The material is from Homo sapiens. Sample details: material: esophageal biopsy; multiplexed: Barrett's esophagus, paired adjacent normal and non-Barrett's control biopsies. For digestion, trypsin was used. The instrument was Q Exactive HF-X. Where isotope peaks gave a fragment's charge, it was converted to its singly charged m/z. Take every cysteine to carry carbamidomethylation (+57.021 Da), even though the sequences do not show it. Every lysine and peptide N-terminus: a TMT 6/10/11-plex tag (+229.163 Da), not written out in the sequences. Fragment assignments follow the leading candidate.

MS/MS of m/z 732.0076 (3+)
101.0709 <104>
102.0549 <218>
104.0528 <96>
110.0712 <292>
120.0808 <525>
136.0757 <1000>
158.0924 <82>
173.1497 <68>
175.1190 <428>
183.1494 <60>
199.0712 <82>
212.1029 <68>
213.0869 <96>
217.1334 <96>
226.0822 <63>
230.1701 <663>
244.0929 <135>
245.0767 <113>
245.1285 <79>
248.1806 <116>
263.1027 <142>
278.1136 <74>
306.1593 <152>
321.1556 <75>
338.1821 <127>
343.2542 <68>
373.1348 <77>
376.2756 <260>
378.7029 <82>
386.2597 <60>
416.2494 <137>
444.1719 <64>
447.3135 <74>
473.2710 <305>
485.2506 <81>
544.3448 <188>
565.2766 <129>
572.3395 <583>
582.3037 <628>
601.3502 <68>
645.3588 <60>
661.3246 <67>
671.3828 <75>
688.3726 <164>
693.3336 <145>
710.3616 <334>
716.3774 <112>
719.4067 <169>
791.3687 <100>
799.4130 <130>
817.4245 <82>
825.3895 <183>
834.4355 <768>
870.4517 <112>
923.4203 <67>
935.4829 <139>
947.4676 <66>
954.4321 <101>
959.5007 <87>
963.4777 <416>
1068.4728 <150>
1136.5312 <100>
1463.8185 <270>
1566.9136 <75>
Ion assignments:
101.0709  imm Q
102.0549  imm E
120.0808  imm F
136.0757  imm Y
158.0924  y1-17
175.1190  y1
217.1334  internal-PF-28
226.0822  internal-NE-18
230.1701  whole tag
244.0929  internal-NE
245.0767  internal-DE
245.1285  internal-PF
263.1027  internal-FD
278.1136  internal-YN
321.1556  y2-17
338.1821  y2
373.1348  internal-EDQ
416.2494  b1
473.2710  b2
485.2506  y3
544.3448  a3
565.2766  y4-17
572.3395  b3
582.3037  y4
693.3336  y5-17
710.3616  y5
719.4067  b4
825.3895  y6
834.4355  b5
935.4829  a6
954.4321  y7
963.4777  b6
1068.4728  y8
Interpretation: WGVFDEYNEDQPFYR
ID confidence: confident, 99%
Mods: only the fixed ones
Chemical formula: C100[13C]4H137N22[15N]O30
Precursor error: +0.2 ppm
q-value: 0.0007
Observed mass: 2193.001 Da